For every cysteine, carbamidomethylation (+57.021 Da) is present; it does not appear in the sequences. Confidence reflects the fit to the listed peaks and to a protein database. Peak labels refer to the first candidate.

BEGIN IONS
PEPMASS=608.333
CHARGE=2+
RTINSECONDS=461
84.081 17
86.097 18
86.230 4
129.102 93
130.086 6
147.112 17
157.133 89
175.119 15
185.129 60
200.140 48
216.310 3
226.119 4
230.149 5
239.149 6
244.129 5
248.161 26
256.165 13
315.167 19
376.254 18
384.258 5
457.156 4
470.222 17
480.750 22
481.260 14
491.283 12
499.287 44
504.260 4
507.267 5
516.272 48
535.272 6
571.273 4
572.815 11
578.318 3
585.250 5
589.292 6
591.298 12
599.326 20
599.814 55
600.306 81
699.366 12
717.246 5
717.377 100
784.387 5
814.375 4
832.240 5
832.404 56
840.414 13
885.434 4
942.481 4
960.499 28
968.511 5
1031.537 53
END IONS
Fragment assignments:
- y(1) +K, 147.11
- y(2) +T, 248.16
- y(3) +K, 376.25
- y(4) +D, 491.28
- y(6) +PE, 717.38
- y(7) +D, 832.40
- y(8) +K, 960.50
- y(8)^2, 480.75
- y(9) +A, 1031.54
- y(9)^2, 516.27
- y(10)^2 +I, 572.82
- b(2) +AI, 185.13
- b(3) +A, 256.17
- b(4) +K, 384.26
- b(5) +D, 499.29
- b(8) +PED, 840.41
- b(9) +K, 968.51
- b(10)^2 +T, 535.27
- y(1)-H2O, 129.10
- y(1)-NH3, 130.09
- y(2)-H2O, 230.15
- y(6)-H2O, 699.37
- y(8)-H2O, 942.48
- y(9)-H2O^2, 507.27
- a(2), 157.13
- precursor-H2O^2, 599.33
- precursor-NH3^2, 599.81
- int. AK, 200.14
- int. KD, 244.13
- int. AKD, 315.17
- int. DPED, 457.16
- int. KDPE, 470.22
- int. PEDKT, 571.27
- imm. K-NH3, 84.08
- imm. L/I, 86.10
Best candidate: AIAKDPEDKTK - firm, 99%
Taxon: Nasonia vitripennis; Residues whose order the peaks leave open: P6-E7

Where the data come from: The sample analysed here came from Nasonia vitripennis. Digestion of the proteins employed trypsin. Acquired on Q Exactive HF.